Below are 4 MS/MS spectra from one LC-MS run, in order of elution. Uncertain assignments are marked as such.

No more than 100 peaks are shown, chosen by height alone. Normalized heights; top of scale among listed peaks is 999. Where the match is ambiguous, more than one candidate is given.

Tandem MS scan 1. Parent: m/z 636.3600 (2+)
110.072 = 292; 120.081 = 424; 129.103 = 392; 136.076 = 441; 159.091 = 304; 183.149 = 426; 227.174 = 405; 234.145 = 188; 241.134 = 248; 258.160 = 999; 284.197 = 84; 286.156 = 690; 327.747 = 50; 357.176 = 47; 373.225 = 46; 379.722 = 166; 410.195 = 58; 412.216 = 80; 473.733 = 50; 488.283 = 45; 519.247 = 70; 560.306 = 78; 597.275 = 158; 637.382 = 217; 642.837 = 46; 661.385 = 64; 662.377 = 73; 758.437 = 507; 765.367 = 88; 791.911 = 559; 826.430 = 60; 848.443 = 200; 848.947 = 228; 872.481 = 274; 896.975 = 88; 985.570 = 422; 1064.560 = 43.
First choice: unassigned

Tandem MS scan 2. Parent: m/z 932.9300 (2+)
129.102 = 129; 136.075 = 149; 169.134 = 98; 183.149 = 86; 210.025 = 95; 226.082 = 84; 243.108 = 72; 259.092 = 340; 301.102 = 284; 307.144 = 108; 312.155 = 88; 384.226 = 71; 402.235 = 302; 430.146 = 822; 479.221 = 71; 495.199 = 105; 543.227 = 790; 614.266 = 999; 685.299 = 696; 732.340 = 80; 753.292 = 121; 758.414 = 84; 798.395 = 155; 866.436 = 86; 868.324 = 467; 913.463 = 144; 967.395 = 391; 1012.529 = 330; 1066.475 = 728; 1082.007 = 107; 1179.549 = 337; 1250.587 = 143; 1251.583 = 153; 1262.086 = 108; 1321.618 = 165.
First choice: none found

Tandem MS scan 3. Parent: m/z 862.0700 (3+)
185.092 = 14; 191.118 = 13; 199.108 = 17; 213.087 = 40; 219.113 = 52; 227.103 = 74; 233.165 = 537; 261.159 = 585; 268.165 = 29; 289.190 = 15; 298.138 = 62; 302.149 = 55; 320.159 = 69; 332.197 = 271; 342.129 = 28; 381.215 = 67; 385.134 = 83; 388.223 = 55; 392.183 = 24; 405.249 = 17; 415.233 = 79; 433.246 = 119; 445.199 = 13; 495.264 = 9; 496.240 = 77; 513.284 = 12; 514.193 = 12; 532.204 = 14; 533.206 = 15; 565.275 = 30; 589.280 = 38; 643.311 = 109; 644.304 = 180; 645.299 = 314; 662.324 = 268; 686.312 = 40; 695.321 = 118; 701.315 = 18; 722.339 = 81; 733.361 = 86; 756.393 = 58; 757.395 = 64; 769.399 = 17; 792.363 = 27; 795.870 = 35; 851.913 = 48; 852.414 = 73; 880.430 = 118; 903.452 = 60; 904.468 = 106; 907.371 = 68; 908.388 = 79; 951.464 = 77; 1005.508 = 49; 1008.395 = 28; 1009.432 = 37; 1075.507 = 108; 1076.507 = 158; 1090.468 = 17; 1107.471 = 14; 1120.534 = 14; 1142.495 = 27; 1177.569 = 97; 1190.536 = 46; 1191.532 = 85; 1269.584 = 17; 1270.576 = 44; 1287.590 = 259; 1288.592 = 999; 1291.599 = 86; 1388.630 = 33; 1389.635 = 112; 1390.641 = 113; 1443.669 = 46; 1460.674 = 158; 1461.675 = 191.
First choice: unidentified

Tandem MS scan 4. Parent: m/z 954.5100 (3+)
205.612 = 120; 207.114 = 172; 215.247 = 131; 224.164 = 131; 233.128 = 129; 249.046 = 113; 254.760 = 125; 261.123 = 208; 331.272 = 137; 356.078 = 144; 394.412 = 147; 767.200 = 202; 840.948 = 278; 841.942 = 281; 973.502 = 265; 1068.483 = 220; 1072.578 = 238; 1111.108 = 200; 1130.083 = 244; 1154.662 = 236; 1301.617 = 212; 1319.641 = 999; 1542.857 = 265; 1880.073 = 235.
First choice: AVREEIFGAVMLILPFETEEEVIAR - low
Peaks accounted for: 973.502 b(9); 1072.578 b(10); 1301.617 y(11)-H2O; 1319.641 y(11); 1542.857 b(14)

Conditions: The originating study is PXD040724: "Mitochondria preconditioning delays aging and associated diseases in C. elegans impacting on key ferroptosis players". The origin of the sample is Caenorhabditis elegans. Sample details: material: whole worms; extract: tryptic digest of worm lysate. The protease here was trypsin. Instrument = Q Exactive.